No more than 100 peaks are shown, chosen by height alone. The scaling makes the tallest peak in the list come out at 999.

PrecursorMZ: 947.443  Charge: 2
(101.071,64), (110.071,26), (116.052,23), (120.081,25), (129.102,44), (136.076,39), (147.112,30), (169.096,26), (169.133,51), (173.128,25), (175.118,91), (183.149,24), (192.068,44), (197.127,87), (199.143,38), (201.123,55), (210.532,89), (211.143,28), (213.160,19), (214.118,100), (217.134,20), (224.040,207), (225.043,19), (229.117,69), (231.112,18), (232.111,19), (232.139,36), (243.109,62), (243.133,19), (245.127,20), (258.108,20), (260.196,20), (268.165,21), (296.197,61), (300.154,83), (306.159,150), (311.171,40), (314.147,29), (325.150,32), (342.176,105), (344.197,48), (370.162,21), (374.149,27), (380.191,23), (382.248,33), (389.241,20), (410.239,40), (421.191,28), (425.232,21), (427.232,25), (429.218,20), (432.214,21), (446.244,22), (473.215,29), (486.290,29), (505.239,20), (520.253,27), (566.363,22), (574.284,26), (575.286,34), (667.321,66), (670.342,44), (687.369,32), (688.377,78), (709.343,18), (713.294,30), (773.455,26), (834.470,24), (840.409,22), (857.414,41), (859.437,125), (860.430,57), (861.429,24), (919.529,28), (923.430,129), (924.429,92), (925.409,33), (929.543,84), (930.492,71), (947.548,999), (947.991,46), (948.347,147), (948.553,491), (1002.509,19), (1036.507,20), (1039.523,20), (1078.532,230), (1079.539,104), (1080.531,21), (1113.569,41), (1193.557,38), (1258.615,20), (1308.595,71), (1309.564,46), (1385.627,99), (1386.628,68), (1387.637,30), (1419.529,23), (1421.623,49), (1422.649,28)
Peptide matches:
* VNQMIDDPNTVFVDMR (0.99)
Molecular formula: C80H128N22O27S2; Explained intensity: 19%; Bond coverage: 10 of 15; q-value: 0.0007
Peaks accounted for: 101.071: imm(Q) | 120.081: imm(F) | 175.118: y1 | 214.118: b2 | 306.159: y2 | 325.150: b3-17 | 342.176: b3 | 374.149: internal NQM | 473.215: b4 | 520.253: y4 | 667.321: y5 | 1078.532: y9 | 1079.539: y9 isotope | 1193.557: y10 | 1308.595: y11

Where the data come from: Proteins were subjected to digestion with trypsin. Spectra were acquired on Q Exactive HF.